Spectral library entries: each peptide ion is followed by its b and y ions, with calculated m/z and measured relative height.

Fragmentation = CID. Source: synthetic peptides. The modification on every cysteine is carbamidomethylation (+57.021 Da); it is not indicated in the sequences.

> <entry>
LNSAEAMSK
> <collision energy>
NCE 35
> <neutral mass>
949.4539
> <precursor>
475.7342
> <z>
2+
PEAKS
147.113(8) [y1]
228.134(346) [b2]
234.145(62) [y2]
283.136(1) [y5++]
315.166(85) [b3]
362.171(15) [y7++]
365.185(38) [y3]
386.203(26) [b4]
419.192(19) [y8++]
436.222(115) [y4]
515.246(28) [b5]
565.265(248) [y5]
586.283(11) [b6]
636.302(201) [y6]
717.324(36) [b7]
723.334(999) [y7]
804.356(8) [b8]
837.377(105) [y8]

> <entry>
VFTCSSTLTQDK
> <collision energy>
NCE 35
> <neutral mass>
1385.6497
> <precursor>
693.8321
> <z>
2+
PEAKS
247.144(124) [b2]
262.140(97) [y2]
348.192(95) [b3]
353.193(1) [y6++]
390.198(88) [y3]
396.709(3) [y7++]
491.246(431) [y4]
508.222(46) [b4]
520.240(23) [y9++]
570.764(999) [y10++]
595.254(62) [b5]
604.330(163) [y5]
644.298(191) [y11++]
682.286(44) [b6]
705.378(159) [y6]
783.334(26) [b7]
792.410(273) [y7]
879.442(441) [y8]
896.418(146) [b8]
997.466(32) [b9]
1039.472(363) [y9]
1125.525(52) [b10]
1140.520(763) [y10]
1240.551(69) [b11]
1287.589(22) [y11]

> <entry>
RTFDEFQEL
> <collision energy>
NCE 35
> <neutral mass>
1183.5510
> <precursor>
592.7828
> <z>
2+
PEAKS
258.156(41) [b2]
261.145(74) [y2]
325.151(1) [b5++]
389.203(47) [y3]
398.685(31) [b6++]
405.224(45) [b3]
462.714(108) [b7++]
520.251(43) [b4]
527.235(999) [b8++]
536.271(68) [y4]
649.294(158) [b5]
665.314(12) [y5]
780.341(12) [y6]
796.362(202) [b6]
924.421(393) [b7]
927.409(11) [y7]
1053.464(146) [b8]

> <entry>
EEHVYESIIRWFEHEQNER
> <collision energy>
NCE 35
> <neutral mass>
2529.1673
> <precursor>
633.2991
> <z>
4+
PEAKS
259.092(19) [b2]
271.460(3) [y6+++]
273.635(7) [y4++]
304.162(36) [y2]
314.474(16) [y7+++]
338.156(34) [y5++]
363.497(7) [y8+++]
394.167(13) [b6++]
396.151(68) [b3]
406.686(244) [y6++]
418.204(119) [y3]
419.547(43) [b10+++]
425.523(18) [y9+++]
437.682(5) [b7++]
471.207(18) [y7++]
477.557(477) [y10+++]
481.574(6) [b11+++]
494.225(20) [b8++]
495.220(57) [b4]
515.252(46) [y11+++]
530.596(51) [b12+++]
546.263(358) [y4]
550.767(38) [b9++]
573.611(14) [b13+++]
581.957(999) [y13+++]
619.297(300) [b14+++]
624.971(530) [y14+++]
637.781(19) [y9++]
658.283(43) [b5]
675.306(350) [y5]
679.326(715) [y15+++]
704.997(37) [b16+++]
715.832(52) [y10++]
721.857(53) [b11++]
772.374(131) [y11++]
786.026(149) [b18+++]
787.326(146) [b6]
795.391(28) [b12++]
812.365(71) [y6]
828.916(51) [y12++]
859.912(46) [b13++]
872.432(233) [y13++]
928.442(42) [b14++]
936.953(49) [y14++]
941.407(43) [y7]
987.442(4) [b8]
1018.485(70) [y15++]
1056.992(4) [b16++]
1088.476(1) [y8]
1100.526(3) [b9]
1114.014(6) [b17++]
1136.548(7) [y17++]
1178.535(2) [b18++]
1201.070(2) [y18++]
1430.656(3) [y10]
1589.775(2) [b12]

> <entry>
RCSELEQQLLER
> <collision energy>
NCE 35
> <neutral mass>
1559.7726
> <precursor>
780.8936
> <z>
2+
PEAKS
304.162(36) [y2]
317.139(36) [b2]
388.174(25) [b6++]
404.171(51) [b3]
417.246(69) [y3]
452.203(51) [b7++]
458.248(11) [y7++]
516.232(207) [b8++]
530.330(99) [y4]
533.214(360) [b4]
572.774(106) [b9++]
579.312(17) [y9++]
629.316(102) [b10++]
646.298(299) [b5]
658.388(137) [y5]
693.838(47) [b11++]
702.843(23) [y11++]
775.340(370) [b6]
786.447(268) [y6]
903.399(247) [b7]
915.489(140) [y7]
1028.573(592) [y8]
1031.458(362) [b8]
1144.542(376) [b9]
1157.616(121) [y9]
1244.648(309) [y10]
1257.626(290) [b10]
1386.668(999) [b11]
1404.679(429) [y11]

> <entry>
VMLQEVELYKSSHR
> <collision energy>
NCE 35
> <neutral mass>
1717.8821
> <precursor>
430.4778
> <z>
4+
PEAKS
175.119(16) [y1]
200.109(5) [y3++]
205.450(4) [y5+++]
231.116(89) [b2]
297.500(23) [y7+++]
307.672(9) [y5++]
312.178(6) [y2]
340.514(18) [y8+++]
344.200(42) [b3]
373.537(82) [y9+++]
389.204(76) [y6++]
399.210(24) [y3]
445.746(183) [y7++]
459.237(51) [y11+++]
472.259(27) [b4]
486.242(32) [y4]
496.932(999) [y12+++]
510.267(598) [y8++]
515.597(27) [b13+++]
540.612(211) [y13+++]
559.801(101) [y9++]
601.301(157) [b5]
614.337(8) [y5]
617.331(13) [b10++]
624.323(199) [y10++]
688.352(43) [y11++]
700.370(20) [b6]
704.363(1) [b12++]
744.894(11) [y12++]
772.893(1) [b13++]
777.400(2) [y6]
829.412(13) [b7]
890.484(1) [y7]
942.496(1) [b8]

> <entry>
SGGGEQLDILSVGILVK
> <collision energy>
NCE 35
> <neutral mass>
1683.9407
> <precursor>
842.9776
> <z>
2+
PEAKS
246.181(19) [y2]
259.104(7) [b4]
359.265(192) [y3]
388.146(76) [b5]
471.323(35) [y9++]
472.349(143) [y4]
516.205(96) [b6]
529.371(535) [y5]
585.379(16) [y11++]
628.439(248) [y6]
629.289(339) [b7]
649.408(27) [y12++]
715.471(858) [y7]
742.440(68) [y14++]
744.316(236) [b8]
770.951(64) [y15++]
799.462(62) [y16++]
828.555(758) [y8]
857.400(236) [b9]
941.639(389) [y9]
970.484(385) [b10]
1056.666(999) [y10]
1057.516(541) [b11]
1156.584(144) [b12]
1169.750(496) [y11]
1213.606(109) [b13]
1297.809(264) [y12]
1326.690(159) [b14]
1426.852(23) [y13]
1439.774(72) [b15]
1483.873(14) [y14]
1538.842(107) [b16]

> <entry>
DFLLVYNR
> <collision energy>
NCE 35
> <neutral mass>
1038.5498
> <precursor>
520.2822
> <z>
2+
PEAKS
175.119(28) [y1]
263.103(298) [b2]
276.150(1) [y4++]
289.162(92) [y2]
332.692(7) [y5++]
376.187(555) [b3]
389.235(89) [y6++]
452.225(998) [y3]
462.769(23) [y7++]
489.271(704) [b4]
551.294(999) [y4]
588.339(765) [b5]
664.378(823) [y5]
751.403(96) [b6]
777.462(360) [y6]
865.445(25) [b7]
924.530(3) [y7]

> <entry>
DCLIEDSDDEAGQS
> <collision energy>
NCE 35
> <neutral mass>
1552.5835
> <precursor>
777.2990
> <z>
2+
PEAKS
234.108(16) [y2]
276.065(104) [b2]
291.130(61) [y3]
362.167(104) [y4]
389.149(389) [b3]
491.210(40) [y5]
502.233(729) [b4]
606.237(112) [y6]
631.276(751) [b5]
721.263(302) [y7]
746.303(699) [b6]
808.296(355) [y8]
833.335(248) [b7]
923.322(682) [y9]
948.362(276) [b8]
1052.365(999) [y10]
1063.388(187) [b9]
1165.449(140) [y11]
1192.431(421) [b10]
1263.468(400) [b11]
1278.533(39) [y12]
1320.490(87) [b12]